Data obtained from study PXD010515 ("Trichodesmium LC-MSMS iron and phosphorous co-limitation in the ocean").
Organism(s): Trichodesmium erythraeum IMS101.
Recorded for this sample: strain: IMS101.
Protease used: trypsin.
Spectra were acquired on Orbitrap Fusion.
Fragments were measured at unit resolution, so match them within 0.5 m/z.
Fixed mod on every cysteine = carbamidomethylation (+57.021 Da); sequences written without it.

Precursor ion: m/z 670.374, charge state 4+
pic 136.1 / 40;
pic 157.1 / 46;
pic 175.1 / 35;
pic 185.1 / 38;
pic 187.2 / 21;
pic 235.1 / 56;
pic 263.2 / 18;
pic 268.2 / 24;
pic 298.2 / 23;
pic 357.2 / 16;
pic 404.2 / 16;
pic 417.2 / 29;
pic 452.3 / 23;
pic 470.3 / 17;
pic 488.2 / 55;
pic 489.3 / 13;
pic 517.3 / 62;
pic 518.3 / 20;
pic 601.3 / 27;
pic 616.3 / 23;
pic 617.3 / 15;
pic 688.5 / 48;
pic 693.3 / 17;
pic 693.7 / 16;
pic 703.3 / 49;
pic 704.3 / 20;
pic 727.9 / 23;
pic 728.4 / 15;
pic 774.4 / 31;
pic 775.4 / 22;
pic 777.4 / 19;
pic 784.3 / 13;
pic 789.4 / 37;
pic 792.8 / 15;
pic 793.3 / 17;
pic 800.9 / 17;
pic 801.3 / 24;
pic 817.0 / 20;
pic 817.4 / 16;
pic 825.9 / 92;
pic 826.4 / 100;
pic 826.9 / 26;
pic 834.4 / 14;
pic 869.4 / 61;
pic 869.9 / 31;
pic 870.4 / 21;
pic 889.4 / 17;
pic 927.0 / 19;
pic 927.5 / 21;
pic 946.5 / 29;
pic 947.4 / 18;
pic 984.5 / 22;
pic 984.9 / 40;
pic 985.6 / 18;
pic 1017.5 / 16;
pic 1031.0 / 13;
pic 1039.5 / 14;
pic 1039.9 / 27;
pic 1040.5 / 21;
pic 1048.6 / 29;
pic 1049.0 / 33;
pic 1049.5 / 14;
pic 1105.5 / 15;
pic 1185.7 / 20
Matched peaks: 175.1 y1 +R; 417.2 y3 +LE; 488.2 y4 +A; 601.3 y5 +L; 688.5 y6 +S; 789.4 y7 +T; 1185.7 y11; 727.9 y13²⁺ +LR; 777.4 y14²⁺ +V; 825.9 y15²⁺ +P; 869.4 y16²⁺ +S; 927.5 y17²⁺ +D; 984.9 y18²⁺ +D; 1049.0 y19²⁺ +Q; 1105.5 y20²⁺ +I; 185.1 b2 +AI; 298.2 b3 +I; 470.3 b5 +AT; 826.4 b8 +IQD; 817.0 y15-H2O²⁺; 452.3 b5-H2O; 157.1 a2 or y1-H2O; 1039.5 b20²⁺ or y19-H2O²⁺; 489.3 y4 iso1
Interpretation: AIIATIQDDSPVLRPEVATSLALER
Conf.: 99%
Mods: none
Elemental formula: C117H200N32O39
Calculated monoisotopic mass: 2677.4650 Da
Share of listed intensity explained: 48%
Bonds covered: 17 of 24
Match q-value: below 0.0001
Protein's organism: Trichodesmium erythraeum
Order not fixed by the main ion series: A1-I2, A4-T5, L13-R14, P15-A18, L23-E24